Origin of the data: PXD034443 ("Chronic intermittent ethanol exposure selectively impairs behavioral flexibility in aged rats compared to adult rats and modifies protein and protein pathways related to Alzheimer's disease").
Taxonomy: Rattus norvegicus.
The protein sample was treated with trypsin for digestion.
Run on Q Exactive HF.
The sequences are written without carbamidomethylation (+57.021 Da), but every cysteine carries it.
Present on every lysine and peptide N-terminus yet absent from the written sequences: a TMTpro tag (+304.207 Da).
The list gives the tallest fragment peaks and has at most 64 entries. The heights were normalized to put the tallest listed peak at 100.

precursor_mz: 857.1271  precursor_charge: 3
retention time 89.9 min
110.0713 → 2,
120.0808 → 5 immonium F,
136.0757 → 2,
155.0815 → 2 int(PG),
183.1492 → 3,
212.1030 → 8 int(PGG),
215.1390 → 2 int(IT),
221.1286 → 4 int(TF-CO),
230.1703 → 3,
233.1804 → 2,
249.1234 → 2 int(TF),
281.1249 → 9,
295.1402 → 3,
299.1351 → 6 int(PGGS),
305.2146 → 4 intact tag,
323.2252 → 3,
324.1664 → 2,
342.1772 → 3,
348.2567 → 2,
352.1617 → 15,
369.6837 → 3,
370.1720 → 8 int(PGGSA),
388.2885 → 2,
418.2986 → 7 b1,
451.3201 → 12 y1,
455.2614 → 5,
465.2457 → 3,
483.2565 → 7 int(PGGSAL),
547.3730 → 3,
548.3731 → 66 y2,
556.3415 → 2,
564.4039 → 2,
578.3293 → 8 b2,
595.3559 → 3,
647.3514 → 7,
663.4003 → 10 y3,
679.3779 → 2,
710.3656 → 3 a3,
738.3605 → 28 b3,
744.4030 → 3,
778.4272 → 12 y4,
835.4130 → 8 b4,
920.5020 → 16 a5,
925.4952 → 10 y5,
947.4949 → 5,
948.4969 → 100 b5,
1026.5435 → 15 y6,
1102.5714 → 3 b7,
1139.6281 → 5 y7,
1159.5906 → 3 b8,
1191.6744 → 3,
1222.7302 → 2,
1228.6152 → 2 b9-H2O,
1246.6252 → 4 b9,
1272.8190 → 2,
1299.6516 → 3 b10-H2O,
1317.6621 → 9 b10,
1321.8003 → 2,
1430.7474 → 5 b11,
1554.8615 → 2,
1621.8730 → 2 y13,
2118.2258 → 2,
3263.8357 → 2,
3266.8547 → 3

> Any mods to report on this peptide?
No, none.

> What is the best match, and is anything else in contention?
ICCPLPGGSALITFDDPK
Assignment confidence: 0.99
Could also be: none

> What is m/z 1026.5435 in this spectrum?
m/z 1026.5435 = y6; the last 6 residues (TFDDPK), charge 1+.